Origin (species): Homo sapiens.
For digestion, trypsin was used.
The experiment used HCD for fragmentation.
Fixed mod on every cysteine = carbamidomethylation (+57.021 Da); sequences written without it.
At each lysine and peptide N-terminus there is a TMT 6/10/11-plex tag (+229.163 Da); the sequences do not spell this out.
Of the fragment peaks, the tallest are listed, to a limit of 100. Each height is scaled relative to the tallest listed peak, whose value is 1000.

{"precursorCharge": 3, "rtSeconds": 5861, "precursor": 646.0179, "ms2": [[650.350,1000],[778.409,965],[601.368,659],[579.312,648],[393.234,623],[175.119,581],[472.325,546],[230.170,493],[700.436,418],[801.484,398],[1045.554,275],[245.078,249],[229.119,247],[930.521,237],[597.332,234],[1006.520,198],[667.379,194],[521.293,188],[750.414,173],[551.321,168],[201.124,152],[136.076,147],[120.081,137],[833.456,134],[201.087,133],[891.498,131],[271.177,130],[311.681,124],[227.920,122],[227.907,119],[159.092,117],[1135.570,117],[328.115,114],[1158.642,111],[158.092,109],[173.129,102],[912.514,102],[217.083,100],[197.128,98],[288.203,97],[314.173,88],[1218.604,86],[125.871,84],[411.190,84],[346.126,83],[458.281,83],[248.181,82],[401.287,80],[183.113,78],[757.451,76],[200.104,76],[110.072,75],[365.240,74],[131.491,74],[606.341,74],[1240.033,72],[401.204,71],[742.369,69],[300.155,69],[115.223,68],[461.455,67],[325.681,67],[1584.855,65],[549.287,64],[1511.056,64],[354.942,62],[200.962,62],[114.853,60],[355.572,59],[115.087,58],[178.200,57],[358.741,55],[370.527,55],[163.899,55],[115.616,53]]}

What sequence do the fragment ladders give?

A precursor at m/z 646.0179 with charge 3+ means a neutral mass of 1935.032 Da.

y ladder (C-terminus first), start = water + proton (19.018):
y1 175.119: +156.101 = R
y2 288.203: +113.084 = L/I
y3 401.287: +113.084 = L/I
y4 472.325: +71.038 = A
y5 601.368: +129.043 = E
y6 700.436: +99.068 = V
y7 801.484: +101.048 = T
y8 930.521: +129.037 = E
y9 1045.554: +115.033 = D
y10 1158.642: +113.088 = L/I
Whole peptide (MH+) minus the last y ion: 777.40 = an unresolved gap

b series read N-terminus first; origin at a proton (1.007):
b1 393.234: +392.227 = Y with the terminal +229.16
b2 579.312: +186.078 = W
b3 650.350: +71.038 = A
b4 778.409: +128.059 = Q
b5 891.498: +113.089 = L/I
b6 1006.520: +115.022 = D
b7 1135.570: +129.050 = E

Calculated mass 1935.030 Da; matched peptide YWAQLDETVEALLR. Telling L from I takes more than these masses.

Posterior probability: 99%
Fragment annotation: 136.076 imm Y, 158.092 y1-NH3, 159.092 imm W, 173.129 internal TV-CO, 175.119 y1, 183.113 internal TV-H2O, 200.104 internal AQ, 201.087 internal EA, 201.124 internal TV, 217.083 internal DE-CO, 229.119 internal LD, 230.170 whole tag, 245.078 internal DE, 271.177 y2-NH3, 288.203 y2, 300.155 internal VEA, 314.173 internal EAL, 328.115 internal DET-H2O, 346.126 internal DET, 365.240 a1, 393.234 b1, 401.204 internal TVEA, 401.287 y3, 472.325 y4, 551.321 a2, 579.312 b2, 601.368 y5, 650.350 b3, 700.436 y6, 750.414 a4, 778.409 b4, 801.484 y7, 891.498 b5, 912.514 y8-H2O, 930.521 y8, 1006.520 b6, 1045.554 y9, 1135.570 b7, 1158.642 y10, 1218.604 b8-H2O